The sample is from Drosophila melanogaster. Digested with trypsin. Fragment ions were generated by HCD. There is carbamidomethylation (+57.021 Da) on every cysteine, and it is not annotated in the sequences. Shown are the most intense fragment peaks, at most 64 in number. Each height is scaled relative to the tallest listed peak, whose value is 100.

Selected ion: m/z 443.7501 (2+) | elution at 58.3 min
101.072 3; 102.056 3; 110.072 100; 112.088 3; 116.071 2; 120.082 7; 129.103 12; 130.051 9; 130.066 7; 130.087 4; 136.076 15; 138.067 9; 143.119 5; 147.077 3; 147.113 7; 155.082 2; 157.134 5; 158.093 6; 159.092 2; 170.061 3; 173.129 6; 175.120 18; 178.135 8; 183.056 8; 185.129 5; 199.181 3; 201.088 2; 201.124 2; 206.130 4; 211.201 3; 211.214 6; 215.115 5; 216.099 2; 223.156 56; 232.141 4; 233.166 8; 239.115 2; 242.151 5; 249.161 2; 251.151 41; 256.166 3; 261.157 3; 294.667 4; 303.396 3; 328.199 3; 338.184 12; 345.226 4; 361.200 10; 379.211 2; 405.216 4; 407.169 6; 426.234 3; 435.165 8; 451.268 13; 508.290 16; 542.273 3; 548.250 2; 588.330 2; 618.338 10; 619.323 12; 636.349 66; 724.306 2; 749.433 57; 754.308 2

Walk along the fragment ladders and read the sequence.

A neutral mass of 885.486 Da follows from the precursor at m/z 443.7501 with charge 2+.

The y series is read from the C-terminus and starts from water plus a proton (19.018):
y1 175.120: +156.102 = R
y2 232.141: +57.021 = G
y3 345.226: +113.085 = L/I
y4 508.290: +163.064 = Y
y5 636.349: +128.059 = Q
y6 749.433: +113.084 = L/I
From: last y ion; to: whole peptide (MH+); difference: 137.06 = H

b series | from N-terminus | start H+ (1.007):
b2 251.151: +250.144 = a gap that may be H + L/I (this step gives no order)
b3 379.211: +128.060 = Q
b4 542.273: +163.062 = Y
From the last b ion up to MH+ less water: 326.21 = a gap that this step does not resolve

For the matched peptide, HLQYLGR, the calculated mass is 885.482 Da. The ladders do not distinguish L from I.

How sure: 99%
Fragment annotation: {"Imm-H": 110.072, "y5": 636.349, "y6": 749.433, "a2": 223.156, "b2": 251.151, "y1": 175.120, "y4": 508.290, "Imm-Y": 136.076, "y5-NH3": 619.323, "b3-H2O": 361.200, "y1-NH3": 158.093, "y2-NH3": 215.115, "internal-LQ": 242.151, "y3": 345.226, "internal-LQY": 405.216, "y2": 232.141, "y3-NH3": 328.199, "Imm-Q": 101.072, "Imm-R-NH3": 112.088, "b4": 542.273, "b3": 379.211}